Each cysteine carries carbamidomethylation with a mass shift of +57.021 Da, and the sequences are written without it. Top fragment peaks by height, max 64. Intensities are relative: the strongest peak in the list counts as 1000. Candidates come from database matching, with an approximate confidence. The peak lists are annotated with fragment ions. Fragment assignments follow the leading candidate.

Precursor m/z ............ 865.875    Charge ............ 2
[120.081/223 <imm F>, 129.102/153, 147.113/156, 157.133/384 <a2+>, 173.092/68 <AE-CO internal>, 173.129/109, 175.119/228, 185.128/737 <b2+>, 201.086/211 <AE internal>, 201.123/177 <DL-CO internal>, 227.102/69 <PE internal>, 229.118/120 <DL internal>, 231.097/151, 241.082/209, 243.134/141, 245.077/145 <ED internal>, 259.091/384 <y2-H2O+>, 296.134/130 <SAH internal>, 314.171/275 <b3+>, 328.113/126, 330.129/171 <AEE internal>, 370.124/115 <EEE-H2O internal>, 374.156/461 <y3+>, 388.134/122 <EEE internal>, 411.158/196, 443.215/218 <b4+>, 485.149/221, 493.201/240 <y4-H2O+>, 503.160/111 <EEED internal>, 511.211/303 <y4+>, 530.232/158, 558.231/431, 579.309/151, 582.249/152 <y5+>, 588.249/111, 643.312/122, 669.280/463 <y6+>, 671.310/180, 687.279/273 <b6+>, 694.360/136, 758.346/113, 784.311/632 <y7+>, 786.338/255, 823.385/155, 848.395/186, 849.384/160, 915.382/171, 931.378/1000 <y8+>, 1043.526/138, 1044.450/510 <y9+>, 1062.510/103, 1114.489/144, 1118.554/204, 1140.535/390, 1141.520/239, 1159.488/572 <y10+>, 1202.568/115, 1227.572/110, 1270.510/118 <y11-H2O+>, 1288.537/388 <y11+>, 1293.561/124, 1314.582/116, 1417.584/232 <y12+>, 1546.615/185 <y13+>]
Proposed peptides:
1) LAEEEDLFDSAHPEE, firm
Explained intensity: 62%

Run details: The specimen is from Homo sapiens. Experimental condition: run type: fraction series; strain: HEK293; material: cells; fraction: 03. Fragmentation type: HCD.